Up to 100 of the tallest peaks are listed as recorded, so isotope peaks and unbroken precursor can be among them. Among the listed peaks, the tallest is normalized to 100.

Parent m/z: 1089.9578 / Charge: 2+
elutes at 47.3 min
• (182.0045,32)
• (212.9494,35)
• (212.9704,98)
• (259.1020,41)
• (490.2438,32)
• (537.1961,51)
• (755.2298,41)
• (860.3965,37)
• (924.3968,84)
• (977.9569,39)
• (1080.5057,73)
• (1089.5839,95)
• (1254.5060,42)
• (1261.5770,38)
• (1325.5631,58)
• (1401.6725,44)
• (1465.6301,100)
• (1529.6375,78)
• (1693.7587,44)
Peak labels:
  259.1020 b3
  537.1961 b5
  924.3968 y8
  1080.5057 y10
  1261.5770 y12-CH4SO
  1325.5631 y12
  1465.6301 y14-CH4SO
  1529.6375 y14
Proposed peptide: NGSYDIGM[+15.9949]AC[+71.0371]GVESM[+15.9949]SLADR
Match confidence: 0.90
Chemical formula: C86H139N25O35S3
Calculated mass: 2177.9028 Da
Precursor error: -0.8 ppm
Share of listed intensity explained: 49%
Bond coverage: 6 of 19
Organism: Bos taurus
Measured neutral mass: 2177.901 Da
Order not shown by the fragments: N1-S3, Y4-D5, G7-M8, A9-C10, G11-V12, E13-R20

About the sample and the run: The sample was taken from Bos taurus. Conditions of this sample: strain: German Holstein; material: kidney cortex and medulla; medium: total mixed ration, 15% crude protein. The peptides come from proteins digested with trypsin. Note that the instrument was Q Exactive HF.